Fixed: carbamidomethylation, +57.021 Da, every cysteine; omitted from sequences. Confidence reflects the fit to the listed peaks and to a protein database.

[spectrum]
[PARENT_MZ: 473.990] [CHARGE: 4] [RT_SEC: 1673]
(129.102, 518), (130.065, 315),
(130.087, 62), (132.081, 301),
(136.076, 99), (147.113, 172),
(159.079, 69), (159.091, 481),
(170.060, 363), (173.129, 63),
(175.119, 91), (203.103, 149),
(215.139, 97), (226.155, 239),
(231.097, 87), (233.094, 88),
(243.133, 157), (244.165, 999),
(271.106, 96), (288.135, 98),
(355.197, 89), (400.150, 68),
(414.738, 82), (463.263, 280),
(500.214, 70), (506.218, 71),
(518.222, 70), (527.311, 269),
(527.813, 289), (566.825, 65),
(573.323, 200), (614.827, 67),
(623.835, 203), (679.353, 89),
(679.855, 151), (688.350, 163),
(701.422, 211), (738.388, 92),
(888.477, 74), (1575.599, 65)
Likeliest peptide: WTETQDSSQKKSLEPK at M+1
Probability: 90%
PTMs: none | Molecular formula: C81H130N22O30 | Monoisotopic mass: 1890.9323 Da | Backbone bonds with an ion: 8 of 15 | Protein: Nicotinamide/nicotinic acid mononucleotide adenylyltransferase 1 (NMNAT1, Q9HAN9) | Position in protein: 129-144
Interpreted peaks:
ion	m/z
y1-H2O	129.102
y1-NH3	130.087
y1	147.113
imm W	159.091
internal TE-CO	203.103
internal LE-CO	215.139
y2-H2O	226.155
internal TE	231.097
internal LE	243.133
y2	244.165
b2	288.135
y3-H2O	355.197
b4-H2O	500.214
b4	518.222
y5	573.323
y11-H2O²⁺	614.827
y11²⁺	623.835
y12-NH3²⁺	679.353
y12-NH3²⁺ M+1	679.855
y6	701.422
y13²⁺	738.388

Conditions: The specimen is from Homo sapiens. The sample was digested using trypsin. Method used for fragmentation: HCD.